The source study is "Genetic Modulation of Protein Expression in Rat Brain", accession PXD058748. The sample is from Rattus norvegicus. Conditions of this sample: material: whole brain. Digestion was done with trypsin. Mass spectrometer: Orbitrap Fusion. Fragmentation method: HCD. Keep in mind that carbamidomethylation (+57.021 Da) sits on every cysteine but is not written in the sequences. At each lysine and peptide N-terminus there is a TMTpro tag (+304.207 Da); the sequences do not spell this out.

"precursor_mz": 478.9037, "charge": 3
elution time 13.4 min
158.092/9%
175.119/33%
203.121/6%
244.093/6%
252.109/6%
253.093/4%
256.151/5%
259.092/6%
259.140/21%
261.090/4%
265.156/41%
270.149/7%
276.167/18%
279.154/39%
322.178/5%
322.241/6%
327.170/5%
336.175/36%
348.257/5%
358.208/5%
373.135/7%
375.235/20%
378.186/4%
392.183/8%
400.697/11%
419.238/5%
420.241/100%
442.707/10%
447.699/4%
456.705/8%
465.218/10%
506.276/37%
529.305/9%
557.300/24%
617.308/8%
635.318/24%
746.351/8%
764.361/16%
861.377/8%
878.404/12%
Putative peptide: DHNEEMVTR
Certainty: high, 99%
Calculated monoisotopic mass: 1433.6894 Da
Error: -0.1 ppm
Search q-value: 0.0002
Neutral mass: 1433.689 Da
Interpreted peaks: 175.119 (y1), 276.167 (y2), 375.235 (y3), 506.276 (y4), 635.318 (y5), 764.361 (y6), 878.404 (y7), 420.241 (b1), 557.300 (b2), 279.154 (b2++), 336.175 (b3++), 400.697 (b4++), 465.218 (b5++), 158.092 (y1-NH3), 259.140 (y2-NH3), 358.208 (y3-NH3), 617.308 (y5-H2O), 746.351 (y6-H2O), 861.377 (y7-NH3), 270.149 (b2-H2O++), 327.170 (b3-H2O++), 392.183 (b4-NH3++), 456.705 (b5-NH3++), 529.305 (a2), 244.093 (NE internal), 252.109 (HN internal), 259.092 (EE internal), 261.090 (EM internal), 373.135 (NEE internal)